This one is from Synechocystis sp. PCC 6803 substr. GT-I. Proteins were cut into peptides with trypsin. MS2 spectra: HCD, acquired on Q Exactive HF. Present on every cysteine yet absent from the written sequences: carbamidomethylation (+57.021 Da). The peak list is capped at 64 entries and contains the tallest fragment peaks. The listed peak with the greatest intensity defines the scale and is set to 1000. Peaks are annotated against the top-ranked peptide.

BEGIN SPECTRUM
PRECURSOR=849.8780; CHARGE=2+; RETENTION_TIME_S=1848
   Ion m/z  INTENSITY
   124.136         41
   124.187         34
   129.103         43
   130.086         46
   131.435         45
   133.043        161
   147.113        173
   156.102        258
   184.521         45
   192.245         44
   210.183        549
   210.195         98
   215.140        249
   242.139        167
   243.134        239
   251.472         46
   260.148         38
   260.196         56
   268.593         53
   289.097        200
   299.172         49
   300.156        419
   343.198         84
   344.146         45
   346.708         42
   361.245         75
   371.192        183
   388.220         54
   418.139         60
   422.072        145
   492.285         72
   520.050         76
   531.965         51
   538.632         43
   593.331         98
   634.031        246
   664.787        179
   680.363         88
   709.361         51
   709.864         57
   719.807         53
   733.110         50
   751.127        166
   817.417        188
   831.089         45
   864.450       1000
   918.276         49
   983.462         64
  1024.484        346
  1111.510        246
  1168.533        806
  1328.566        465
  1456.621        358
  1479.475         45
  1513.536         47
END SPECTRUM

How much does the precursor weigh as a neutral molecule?
1697.741 Da, i.e. (m/z − 1.00728) × 2.

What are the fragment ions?
864.450 -> y8, 1168.533 -> y11, 1328.566 -> y12, 300.156 -> b3, 1456.621 -> y14, 1024.484 -> y9, 215.140 -> a2, 1111.510 -> y10, 243.134 -> b2, 289.097 -> int GAC, 371.192 -> b4, 664.787 -> y12(2+), 147.113 -> y1, 133.043 -> Imm-C(cam), 593.331 -> y5, 680.363 -> y6, 343.198 -> a4, 361.245 -> y3, 492.285 -> y4, 418.139 -> int Q[Deamidated]GAC, 260.196 -> y2, 719.807 -> y14-18(2+), 130.086 -> y1-17, 129.103 -> y1-18

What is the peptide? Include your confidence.
LQ[Deamidated]GACGSCPSSTMTLK 0.95

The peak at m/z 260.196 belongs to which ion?
The ion y2 accounts for m/z 260.196: the last 2 residues (LK), charge 1+.

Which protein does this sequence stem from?
NifU protein (ssl2667, P74558), residues 40 to 55.

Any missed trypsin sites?
There are none.